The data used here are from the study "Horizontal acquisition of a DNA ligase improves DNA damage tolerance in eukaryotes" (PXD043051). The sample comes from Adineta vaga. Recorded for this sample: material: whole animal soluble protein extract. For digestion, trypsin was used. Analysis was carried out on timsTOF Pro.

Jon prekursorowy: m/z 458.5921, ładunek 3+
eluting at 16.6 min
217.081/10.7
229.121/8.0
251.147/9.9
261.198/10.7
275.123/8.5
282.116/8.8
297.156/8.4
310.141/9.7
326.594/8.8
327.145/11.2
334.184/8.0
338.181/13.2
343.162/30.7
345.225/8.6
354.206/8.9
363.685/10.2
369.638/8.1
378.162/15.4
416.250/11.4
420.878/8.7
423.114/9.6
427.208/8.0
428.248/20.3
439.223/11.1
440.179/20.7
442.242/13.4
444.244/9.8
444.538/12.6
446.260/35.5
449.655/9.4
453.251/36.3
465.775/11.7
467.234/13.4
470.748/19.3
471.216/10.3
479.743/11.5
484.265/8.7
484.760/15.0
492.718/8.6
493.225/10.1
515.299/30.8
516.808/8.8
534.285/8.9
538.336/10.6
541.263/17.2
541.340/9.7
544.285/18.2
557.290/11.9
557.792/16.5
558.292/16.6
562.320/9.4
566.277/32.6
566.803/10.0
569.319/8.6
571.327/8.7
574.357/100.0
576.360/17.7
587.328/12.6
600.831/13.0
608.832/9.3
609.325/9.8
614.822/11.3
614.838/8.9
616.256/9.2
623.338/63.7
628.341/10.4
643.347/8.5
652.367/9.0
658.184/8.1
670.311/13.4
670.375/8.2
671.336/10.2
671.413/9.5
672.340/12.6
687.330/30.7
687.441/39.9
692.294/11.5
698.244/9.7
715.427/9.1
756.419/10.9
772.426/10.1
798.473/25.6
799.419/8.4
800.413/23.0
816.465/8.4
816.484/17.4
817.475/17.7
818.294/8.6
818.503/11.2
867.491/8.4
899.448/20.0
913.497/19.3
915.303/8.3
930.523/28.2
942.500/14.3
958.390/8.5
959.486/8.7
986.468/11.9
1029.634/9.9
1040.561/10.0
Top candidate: KSEVNELKGELK, probability 99%
Modified residues: none
Molecular formula: C59H104N16O21
Intensity explained: 40%
Bonds covered: 8 of 11
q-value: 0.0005
Neutral mass: 1372.754 Da
Order not fixed by the main ion series: S2-E3, G9-E10, L11-K12
Marked peaks:
446.26	y4
574.36	y5 +K
687.44	y6 +L
816.48	y7 +E
930.52	y8 +N
515.30	y9++ +V
623.34	y11++ +SE
444.24	b4
558.29	b5 +N
687.33	b6 +E
800.41	b7 +L
557.79	b10++ +KGE
428.25	y4-H2O
798.47	y7-H2O
913.50	y8-NH3
614.82	y11-NH3++
541.26	b5-NH3
670.31	b6-NH3
484.27	b9-H2O++
484.76	b9-NH3++
416.25	a4
343.16	internal EVN